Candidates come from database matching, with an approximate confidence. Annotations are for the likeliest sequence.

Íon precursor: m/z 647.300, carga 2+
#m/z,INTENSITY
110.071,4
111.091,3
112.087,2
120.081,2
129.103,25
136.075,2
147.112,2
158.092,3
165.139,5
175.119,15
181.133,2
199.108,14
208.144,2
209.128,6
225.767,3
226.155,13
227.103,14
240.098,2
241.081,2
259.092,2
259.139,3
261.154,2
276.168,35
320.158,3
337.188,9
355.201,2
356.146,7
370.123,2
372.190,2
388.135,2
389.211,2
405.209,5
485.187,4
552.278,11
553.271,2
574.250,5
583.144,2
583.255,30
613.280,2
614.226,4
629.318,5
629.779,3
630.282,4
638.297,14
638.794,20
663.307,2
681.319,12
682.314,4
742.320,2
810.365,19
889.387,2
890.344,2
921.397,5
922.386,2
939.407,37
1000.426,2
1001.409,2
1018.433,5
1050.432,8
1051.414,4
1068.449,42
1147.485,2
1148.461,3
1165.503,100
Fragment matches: [(1165.50, "y9"), (1068.45, "y8"), (939.41, "y7"), (276.17, "y2"), (583.26, "y9(2+)"), (638.79, "precursor-NH3(2+)"), (810.37, "y6"), (175.12, "y1"), (227.10, "internal-PE"), (638.30, "precursor-H2O(2+)"), (199.11, "internal-PE-CO"), (226.16, "b2"), (681.32, "y5"), (552.28, "y4"), (337.19, "b3-H2O"), (1050.43, "y8-H2O"), (356.15, "internal-PEE"), (209.13, "b2-NH3"), (921.40, "y7-H2O"), (1018.43, "b8"), (574.25, "y9-H2O(2+)"), (405.21, "y3"), (485.19, "internal-PEEE"), (614.23, "internal-PEEEE"), (1051.41, "y8-NH3"), (158.09, "y1-NH3"), (259.14, "y2-NH3"), (663.31, "y5-H2O"), (388.14, "internal-EEE"), (120.08, "Imm-F"), (922.39, "y7-NH3"), (370.12, "internal-EEE-H2O"), (259.09, "internal-EE"), (742.32, "b6"), (241.08, "internal-EE-H2O"), (112.09, "Imm-R-NH3"), (1001.41, "b8-NH3"), (1147.49, "y9-H2O"), (889.39, "b7"), (208.14, "b2-H2O"), (355.20, "b3"), (1000.43, "b8-H2O"), (613.28, "b5")]
Suggested sequence: KPEEEEFETR
Posterior probability: 0.99
PTMs: none
Theoretical neutral mass: 1292.5885 Da
Backbone bonds with an ion: 9 of 9
Observed mass: 1292.585 Da
Order taken from the database: none

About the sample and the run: Proteolysis: trypsin. The fragments were produced by HCD.